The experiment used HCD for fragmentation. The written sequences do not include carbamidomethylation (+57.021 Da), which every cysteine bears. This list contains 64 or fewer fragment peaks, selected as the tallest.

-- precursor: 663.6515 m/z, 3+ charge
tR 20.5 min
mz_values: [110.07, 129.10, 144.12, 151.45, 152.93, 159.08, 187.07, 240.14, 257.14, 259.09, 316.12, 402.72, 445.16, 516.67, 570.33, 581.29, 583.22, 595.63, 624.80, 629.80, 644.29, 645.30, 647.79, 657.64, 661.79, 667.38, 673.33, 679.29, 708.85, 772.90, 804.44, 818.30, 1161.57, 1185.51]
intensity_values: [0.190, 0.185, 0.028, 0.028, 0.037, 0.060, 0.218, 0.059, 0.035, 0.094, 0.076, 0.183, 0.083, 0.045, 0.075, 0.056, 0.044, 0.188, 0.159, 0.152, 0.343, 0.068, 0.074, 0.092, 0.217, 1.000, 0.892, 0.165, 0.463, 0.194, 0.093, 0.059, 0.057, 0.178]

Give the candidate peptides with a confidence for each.
1. GEEEKAPSGGGGEHPPTAGPK (confidence 99%)

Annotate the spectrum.
110.07,H immonium
129.10,y1-H2O
159.08,a2
187.07,b2
259.09,internal-EE
316.12,b3
402.72,y8 2+
445.16,b4
570.33,y6
581.29,y13 2+
624.80,y14 2+
644.29,b6
661.79,b14 2+
667.38,y7
673.33,y15 2+
708.85,y16 2+
772.90,y17 2+
804.44,y8
1161.57,y13
1185.51,b13